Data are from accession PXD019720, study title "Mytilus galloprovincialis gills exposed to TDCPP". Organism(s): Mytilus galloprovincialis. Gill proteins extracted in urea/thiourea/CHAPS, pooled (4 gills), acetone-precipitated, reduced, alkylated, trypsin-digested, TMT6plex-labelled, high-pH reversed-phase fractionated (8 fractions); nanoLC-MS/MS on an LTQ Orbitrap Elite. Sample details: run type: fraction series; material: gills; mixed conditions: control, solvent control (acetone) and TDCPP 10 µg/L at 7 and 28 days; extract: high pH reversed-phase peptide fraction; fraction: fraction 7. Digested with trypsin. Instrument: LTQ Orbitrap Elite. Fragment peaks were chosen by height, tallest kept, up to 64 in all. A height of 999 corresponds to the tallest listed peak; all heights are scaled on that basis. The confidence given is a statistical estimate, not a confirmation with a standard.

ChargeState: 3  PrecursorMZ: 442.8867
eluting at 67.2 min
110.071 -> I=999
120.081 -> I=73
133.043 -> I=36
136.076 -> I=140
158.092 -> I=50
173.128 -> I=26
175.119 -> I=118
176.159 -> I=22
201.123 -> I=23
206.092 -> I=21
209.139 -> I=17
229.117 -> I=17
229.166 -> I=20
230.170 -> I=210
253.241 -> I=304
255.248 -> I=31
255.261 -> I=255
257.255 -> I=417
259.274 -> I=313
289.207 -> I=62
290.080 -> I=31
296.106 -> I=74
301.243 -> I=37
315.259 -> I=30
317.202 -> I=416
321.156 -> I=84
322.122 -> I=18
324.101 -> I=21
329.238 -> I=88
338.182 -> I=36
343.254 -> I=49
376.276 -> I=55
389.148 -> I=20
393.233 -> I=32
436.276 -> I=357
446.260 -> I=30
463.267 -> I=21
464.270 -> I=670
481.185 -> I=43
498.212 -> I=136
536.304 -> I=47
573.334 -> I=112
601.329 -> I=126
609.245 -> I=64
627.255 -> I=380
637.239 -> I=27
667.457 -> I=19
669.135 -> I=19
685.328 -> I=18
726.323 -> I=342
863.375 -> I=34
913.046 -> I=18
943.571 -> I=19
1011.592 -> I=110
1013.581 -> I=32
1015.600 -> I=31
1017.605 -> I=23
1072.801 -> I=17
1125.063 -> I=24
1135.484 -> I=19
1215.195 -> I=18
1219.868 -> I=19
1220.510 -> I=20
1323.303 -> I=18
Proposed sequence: (+229.16)-SFHVEC(+57.02)YR
Confidence: 99%
Chemical formula: C56[13C]4H88N15[15N]O16S | Monoisotopic mass: 1325.6389 Da | Mass error: -0.5 ppm | Bond coverage: 7 of 7 | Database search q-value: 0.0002 | Protein match: Lipoma-prefererred partner (MGAL_10B071696, A0A8B6C583) | Protein positions: 415-422 | Species: Mytilus galloprovincialis
Fragment assignments:
- 110.071: imm. H
- 464.270: b2
- 317.202: b1
- 627.255: y4
- 436.276: a2
- 726.323: y5
- 230.170: intact tag
- 136.076: imm. Y
- 498.212: y3
- 601.329: b3
- 175.119: y1
- 573.334: a3
- 321.156: y2-17
- 296.106: int. C(+57.02)Y-28
- 120.081: imm. F
- 609.245: y4-18
- 289.207: a1
- 158.092: y1-17
- 481.185: y3-17
- 133.043: imm. C(cam)
- 338.182: y2
- 863.375: y6
- 290.080: int. EC(+57.02)
- 446.260: b2-18
- 201.123: int. VE-28
- 324.101: int. C(+57.02)Y
- 389.148: int. VEC(+57.02)
- 229.117: int. VE